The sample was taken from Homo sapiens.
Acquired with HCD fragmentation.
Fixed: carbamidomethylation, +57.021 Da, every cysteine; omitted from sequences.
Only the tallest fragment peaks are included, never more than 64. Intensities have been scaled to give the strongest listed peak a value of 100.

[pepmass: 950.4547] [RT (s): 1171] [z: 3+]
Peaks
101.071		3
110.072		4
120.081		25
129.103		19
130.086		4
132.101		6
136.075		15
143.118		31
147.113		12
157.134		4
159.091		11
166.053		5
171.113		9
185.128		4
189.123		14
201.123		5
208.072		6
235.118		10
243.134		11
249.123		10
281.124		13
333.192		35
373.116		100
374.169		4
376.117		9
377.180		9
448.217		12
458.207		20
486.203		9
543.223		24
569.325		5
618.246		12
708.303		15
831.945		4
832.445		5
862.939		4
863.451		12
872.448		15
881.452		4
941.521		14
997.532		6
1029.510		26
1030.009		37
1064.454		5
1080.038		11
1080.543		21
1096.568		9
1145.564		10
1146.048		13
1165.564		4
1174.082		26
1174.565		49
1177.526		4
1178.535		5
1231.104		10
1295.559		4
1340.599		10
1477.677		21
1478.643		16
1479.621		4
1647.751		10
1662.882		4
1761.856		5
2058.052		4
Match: QNM(ox)IGMTPTVIAVHYLDETEQWEK (0.90)
Mods: oxidation on M3
Calculated mass: 2848.3412 Da
Precursor error: +0.4 ppm
Matched intensity: 47%
Bonds covered: 10 of 23
Protein match: Complement C3 (C3, P01024)
Position in protein: 1013-1036
Species: Homo sapiens
Measured neutral mass: 2848.342 Da
Matched peaks:
| m/z | ion |
|---|---|
| 147.113 | y1+ |
| 1064.454 | y8+ |
| 1177.526 | y9+ |
| 1340.599 | y10+ |
| 1477.677 | y11+ |
| 1647.751 | y13+ |
| 2058.052 | y17+ |
| 1029.510 | y17++ |
| 1080.038 | y18++ |
| 1145.564 | y19++ |
| 1174.082 | y20++ |
| 129.103 | y1-H2O+ |
| 130.086 | y1-NH3+ |
| 1165.564 | y20-NH3++ |
| 373.116 | b3-NH3+ |
| 486.203 | b4-NH3+ |
| 543.223 | b5-NH3+ |
| 101.071 | a1+ |
| 110.072 | imm. H |
| 136.075 | imm. Y |
| 159.091 | imm. W |
| 1030.009 | y17++ 13C |
| 1080.543 | y18++ 13C |
| 1178.535 | y9+ 13C |